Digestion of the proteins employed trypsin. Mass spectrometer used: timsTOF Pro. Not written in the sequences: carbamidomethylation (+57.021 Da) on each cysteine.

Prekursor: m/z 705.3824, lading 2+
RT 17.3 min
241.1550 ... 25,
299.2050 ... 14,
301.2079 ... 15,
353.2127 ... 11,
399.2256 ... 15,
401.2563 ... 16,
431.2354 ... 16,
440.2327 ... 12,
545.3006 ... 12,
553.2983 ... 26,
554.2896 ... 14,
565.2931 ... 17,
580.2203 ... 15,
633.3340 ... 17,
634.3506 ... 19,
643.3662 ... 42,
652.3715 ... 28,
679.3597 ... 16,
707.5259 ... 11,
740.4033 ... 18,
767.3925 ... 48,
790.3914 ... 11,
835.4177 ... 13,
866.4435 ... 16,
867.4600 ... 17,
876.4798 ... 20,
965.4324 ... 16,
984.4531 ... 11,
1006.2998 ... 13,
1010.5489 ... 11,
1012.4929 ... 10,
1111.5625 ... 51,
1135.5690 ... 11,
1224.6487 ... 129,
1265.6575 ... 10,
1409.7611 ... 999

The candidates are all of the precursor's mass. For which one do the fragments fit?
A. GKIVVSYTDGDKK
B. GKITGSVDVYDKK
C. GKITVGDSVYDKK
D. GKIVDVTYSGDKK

Select B (GKITGSVDVYDKK).

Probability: 99%
Explained peaks: 553.2983 y4, 652.3715 y5, 767.3925 y6, 1111.5625 y10, 1224.6487 y11, 299.2050 b3, 643.3662 b7, 1135.5690 b11, 634.3506 y5-H2O, 740.4033 b8-H2O, 1409.7611 prec